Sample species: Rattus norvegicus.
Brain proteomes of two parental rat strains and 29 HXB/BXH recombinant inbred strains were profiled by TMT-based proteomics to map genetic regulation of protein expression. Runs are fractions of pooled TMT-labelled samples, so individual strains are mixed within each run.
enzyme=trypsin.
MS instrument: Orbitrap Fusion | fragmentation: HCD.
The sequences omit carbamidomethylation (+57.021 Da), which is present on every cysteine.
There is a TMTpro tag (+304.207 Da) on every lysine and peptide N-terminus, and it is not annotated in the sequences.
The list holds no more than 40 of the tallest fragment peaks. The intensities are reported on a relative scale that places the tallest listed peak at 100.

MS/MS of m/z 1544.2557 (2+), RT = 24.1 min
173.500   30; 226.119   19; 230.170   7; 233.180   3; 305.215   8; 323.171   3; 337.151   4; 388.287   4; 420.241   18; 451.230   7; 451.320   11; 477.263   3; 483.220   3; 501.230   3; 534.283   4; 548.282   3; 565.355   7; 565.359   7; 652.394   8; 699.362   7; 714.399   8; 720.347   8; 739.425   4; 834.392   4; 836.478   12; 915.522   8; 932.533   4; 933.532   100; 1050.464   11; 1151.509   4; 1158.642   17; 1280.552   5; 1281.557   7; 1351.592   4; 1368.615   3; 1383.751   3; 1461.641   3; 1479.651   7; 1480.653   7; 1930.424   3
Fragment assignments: 451.320 y1 +K, 565.359 y2 +N, 652.394 y3 +S, 739.425 y4 +S, 836.478 y5 +P, 933.532 y6 +P, 1158.642 y8 +PQ, 1383.751 y10 +PQ, 420.241 b1 +D, 477.263 b2 +G, 534.283 b3 +G, 720.347 b5 +GE, 834.392 b6 +N, 1050.464 b8 +TD, 1151.509 b9 +T, 1280.552 b10 +E, 1351.592 b11 +A, 1479.651 b12 +Q, 915.522 y6-18, 1461.641 b12-18, 226.119 int. QP, 323.171 int. PQP, 451.230 int. QPQP, 483.220 int. PPSSN, 548.282 int. PQPQP, 305.215 tag ion, 1281.557 b10 13C, 1480.653 b12 13C
Proposed peptide: DGGGENTDTEAQPQPQPQPPSSNK
Conf.: 0.99
Other candidates: -
Monoisotopic mass: 3086.5038 Da
Mass error: -2.2 ppm
Precursor neutral mass: 3086.497 Da